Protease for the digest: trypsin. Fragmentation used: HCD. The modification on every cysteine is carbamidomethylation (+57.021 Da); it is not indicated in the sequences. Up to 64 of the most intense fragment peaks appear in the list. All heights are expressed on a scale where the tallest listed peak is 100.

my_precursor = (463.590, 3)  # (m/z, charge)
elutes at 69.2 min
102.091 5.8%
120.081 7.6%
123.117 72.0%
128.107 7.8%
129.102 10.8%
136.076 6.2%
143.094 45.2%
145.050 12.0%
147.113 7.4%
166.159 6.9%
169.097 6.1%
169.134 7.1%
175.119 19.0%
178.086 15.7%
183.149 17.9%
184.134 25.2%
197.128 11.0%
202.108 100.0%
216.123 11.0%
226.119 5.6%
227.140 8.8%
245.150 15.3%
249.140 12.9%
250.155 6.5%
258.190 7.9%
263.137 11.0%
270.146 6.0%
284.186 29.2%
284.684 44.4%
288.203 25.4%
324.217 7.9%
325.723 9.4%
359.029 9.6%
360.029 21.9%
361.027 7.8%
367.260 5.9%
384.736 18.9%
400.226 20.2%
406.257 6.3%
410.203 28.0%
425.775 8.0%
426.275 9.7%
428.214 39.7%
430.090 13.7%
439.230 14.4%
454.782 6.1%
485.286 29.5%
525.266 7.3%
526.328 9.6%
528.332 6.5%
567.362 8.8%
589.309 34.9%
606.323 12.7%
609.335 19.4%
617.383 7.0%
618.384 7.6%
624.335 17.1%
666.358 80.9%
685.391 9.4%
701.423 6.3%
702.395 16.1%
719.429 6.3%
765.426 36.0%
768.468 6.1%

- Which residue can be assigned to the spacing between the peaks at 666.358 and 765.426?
  The step is 99.068; valine (V) has residue mass 99.068 and matches it.

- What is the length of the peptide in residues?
  14 residues in total.

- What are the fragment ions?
  175.12 y1, 439.23 y3, 609.34 y5, 666.36 y6, 765.43 y7, 169.10 b2, 270.15 b3, 428.21 b5, 525.27 b6, 624.34 b7, 410.20 b5-H2O, 606.32 b7-H2O, 136.08 immonium Y

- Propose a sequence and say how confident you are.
  PATGTPVVGGLTYR
Certainty: near certain, 99%

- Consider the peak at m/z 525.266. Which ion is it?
  Ion b6 is the peak at m/z 525.266: the first 6 residues (PATGTP), charge 1+.